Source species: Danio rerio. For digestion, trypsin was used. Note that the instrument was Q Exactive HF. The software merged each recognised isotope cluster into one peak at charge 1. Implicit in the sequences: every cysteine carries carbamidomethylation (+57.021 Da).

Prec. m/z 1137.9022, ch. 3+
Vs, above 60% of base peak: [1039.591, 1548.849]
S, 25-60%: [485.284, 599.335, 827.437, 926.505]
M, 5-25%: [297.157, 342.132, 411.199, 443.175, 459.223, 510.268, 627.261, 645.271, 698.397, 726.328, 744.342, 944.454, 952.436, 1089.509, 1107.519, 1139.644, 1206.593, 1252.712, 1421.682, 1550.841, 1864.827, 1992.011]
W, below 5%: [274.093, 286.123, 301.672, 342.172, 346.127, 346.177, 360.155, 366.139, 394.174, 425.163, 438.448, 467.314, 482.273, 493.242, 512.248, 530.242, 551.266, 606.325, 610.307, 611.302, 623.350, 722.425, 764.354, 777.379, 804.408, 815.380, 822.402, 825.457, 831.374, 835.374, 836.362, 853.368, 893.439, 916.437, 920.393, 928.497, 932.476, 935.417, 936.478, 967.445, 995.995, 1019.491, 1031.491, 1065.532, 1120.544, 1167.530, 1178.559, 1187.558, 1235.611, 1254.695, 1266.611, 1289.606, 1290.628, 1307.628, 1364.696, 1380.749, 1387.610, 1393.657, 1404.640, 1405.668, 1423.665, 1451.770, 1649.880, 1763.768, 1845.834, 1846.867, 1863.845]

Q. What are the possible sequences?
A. PGMPFDVSIYVTNPDETPAQNVIVEVNPGGVR (0.99)

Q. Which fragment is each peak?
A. 286.12: b3, 297.16: int(PAQ), 342.13: int(PDE), 346.13: int(DET), 360.16: int(PFD), 411.20: int(PAQN), 443.18: int(PDET), 459.22: int(PFDV), 485.28: y5, 510.27: int(PAQNV), 530.24: b5, 599.34: y6, 623.35: int(PAQNVI), 627.26: b6-18, 645.27: b6, 698.40: y7, 726.33: b7-18, 744.34: b7, 825.46: y16^2, 827.44: y8, 831.37: b8, 926.51: y9, 944.45: b9, 1039.59: y10, 1089.51: b10-18, 1107.52: b10, 1206.59: b11, 1252.71: y12, 1289.61: b12-18, 1307.63: b12, 1380.75: y13, 1404.64: b13-17, 1421.68: b13, 1548.85: y15, 1649.88: y16, 1845.83: b17-18, 1863.85: b17

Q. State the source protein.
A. Complement C3a.1 precursor (c3a.1, A0A8M1P7C1), residues 361 to 392.

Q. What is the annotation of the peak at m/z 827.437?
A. The signal at m/z 827.437 is annotated y8: the last 8 residues (EVNPGGVR), charge 1+.

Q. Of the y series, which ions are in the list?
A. y5, y6, y7, y8, y9, y10, y12, y13, y15 and y16.

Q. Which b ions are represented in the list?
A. b3, b5, b6, b7, b8, b9, b10, b11, b12, b13 and b17.